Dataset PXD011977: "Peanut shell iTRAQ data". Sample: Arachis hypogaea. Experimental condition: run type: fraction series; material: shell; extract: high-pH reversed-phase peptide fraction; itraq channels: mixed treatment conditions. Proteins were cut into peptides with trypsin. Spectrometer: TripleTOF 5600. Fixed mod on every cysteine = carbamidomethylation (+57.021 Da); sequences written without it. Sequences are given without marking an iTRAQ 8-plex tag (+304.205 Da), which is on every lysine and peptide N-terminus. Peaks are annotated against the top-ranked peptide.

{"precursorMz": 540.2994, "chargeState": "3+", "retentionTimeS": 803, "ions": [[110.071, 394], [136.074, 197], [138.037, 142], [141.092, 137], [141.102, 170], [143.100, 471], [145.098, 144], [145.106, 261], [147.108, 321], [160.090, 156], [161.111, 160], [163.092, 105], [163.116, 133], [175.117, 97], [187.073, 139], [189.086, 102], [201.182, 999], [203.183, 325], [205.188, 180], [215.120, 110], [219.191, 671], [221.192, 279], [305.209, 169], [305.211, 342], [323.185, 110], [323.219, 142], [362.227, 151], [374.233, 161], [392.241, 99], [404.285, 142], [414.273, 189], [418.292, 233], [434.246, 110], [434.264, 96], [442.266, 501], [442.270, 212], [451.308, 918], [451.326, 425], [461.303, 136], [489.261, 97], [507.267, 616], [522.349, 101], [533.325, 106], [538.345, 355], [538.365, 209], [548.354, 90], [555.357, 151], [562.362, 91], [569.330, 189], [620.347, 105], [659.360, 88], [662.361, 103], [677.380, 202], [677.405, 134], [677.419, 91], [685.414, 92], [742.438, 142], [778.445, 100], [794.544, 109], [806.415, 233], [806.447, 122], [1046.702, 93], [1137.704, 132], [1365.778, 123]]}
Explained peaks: y1 at 451.308; y2 at 538.345; y3 at 685.414; y4 at 742.438; b1 at 392.241; b2 at 507.267; b3 at 620.347; b4 at 677.380; b5 at 806.415; b2-H2O at 489.261; b4-H2O at 659.360; cleaved tag at 305.211
Candidates, best first:
1. SDLGEAGFSK	secure
Modified residues: only the fixed ones
Molecular formula: C57[13C]14H115N17[15N]2O23
Precursor mass error: -3.7 ppm
Intensity explained: 24%
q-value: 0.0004